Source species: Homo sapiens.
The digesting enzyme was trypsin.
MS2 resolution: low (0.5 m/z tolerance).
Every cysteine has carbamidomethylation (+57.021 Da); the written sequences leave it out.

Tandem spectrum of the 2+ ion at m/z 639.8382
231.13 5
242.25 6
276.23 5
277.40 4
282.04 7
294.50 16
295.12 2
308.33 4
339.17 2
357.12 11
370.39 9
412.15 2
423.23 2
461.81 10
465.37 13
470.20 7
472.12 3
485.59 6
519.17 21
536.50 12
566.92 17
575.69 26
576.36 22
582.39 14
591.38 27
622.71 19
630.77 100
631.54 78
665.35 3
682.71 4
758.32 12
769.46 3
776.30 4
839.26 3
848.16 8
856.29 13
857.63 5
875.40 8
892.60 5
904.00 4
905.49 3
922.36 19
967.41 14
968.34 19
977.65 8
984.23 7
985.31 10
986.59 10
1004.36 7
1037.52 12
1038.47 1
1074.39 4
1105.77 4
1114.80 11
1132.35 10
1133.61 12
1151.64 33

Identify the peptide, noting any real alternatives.
KIDEQNKEFK - 0.99

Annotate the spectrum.
- b2, 242.25
- y2-H2O, 276.23
- b3-H2O, 339.17
- b3, 357.12
- y3, 423.23
- y7++, 461.81
- y8++, 519.17
- b9++ or y9-H2O++, 566.92
- y9++, 575.69
- prec-H2O++, 630.77
- y5, 665.35
- y6-NH3, 776.30
- b7-NH3, 839.26
- b7, 856.29
- y7-NH3, 905.49
- y7, 922.36
- b8-H2O, 967.41
- b8-NH3, 968.34
- b8, 985.31
- y8, 1037.52
- y8 iso1, 1038.47
- b9, 1132.35

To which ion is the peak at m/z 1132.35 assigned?
Ion b9 is the peak at m/z 1132.35: the first 9 residues (KIDEQNKEF), charge 1+.

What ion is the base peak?
m/z 630.77 is prec-H2O++: the whole peptide after loss of water.

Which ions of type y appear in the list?
y3, y5, y7, y8 and y9.